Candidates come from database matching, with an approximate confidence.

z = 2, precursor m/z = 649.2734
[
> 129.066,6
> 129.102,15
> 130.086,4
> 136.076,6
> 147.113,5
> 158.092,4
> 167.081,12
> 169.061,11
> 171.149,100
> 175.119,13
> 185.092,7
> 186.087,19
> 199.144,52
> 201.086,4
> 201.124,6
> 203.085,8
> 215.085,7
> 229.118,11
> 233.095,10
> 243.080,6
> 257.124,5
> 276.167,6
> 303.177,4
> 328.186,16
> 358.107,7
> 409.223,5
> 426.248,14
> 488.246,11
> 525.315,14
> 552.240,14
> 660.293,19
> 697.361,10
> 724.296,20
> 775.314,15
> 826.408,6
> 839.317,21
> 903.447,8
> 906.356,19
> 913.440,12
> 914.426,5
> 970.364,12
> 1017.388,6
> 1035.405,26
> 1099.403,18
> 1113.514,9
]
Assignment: VVEMDGDEM(+15.99)TR
ID confidence: 0.99
Other candidates: n/a
Modifications: oxidation on M9; Molecular formula: C50H84N14O22S2; Calculated monoisotopic mass: 1296.5326 Da; Error: -0.3 ppm; Intensity explained: 60%; Cleavages seen: 7 of 10; Protein's organism: Mus musculus; Peptide ends: one end was not made by the enzyme; Order not shown by the fragments: G6-D7, E8-M9
Peaks accounted for: 158.092: y1-NH3 | 171.149: a2 | 175.119: y1 | 199.144: b2 | 201.124: int VE-CO | 229.118: int VE | 276.167: y2 | 328.186: b3 | 488.246: y4-CH4SO | 552.240: y4 | 660.293: y6-CH4SO | 724.296: y6 | 839.317: y7 | 906.356: y8-CH4SO | 970.364: y8 | 1035.405: y9-CH4SO | 1099.403: y9

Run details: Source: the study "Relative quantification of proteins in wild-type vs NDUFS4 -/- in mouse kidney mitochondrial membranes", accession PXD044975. Organism: Mus musculus. Recorded for this sample: material: kidney mitochondrial membranes; genotype: Ndufs4 knockout (-/-); health: Leigh syndrome model; time: age 4-5 weeks. Protein cleavage by trypsin. Peptides were fragmented with HCD and the spectra were recorded on Q Exactive HF.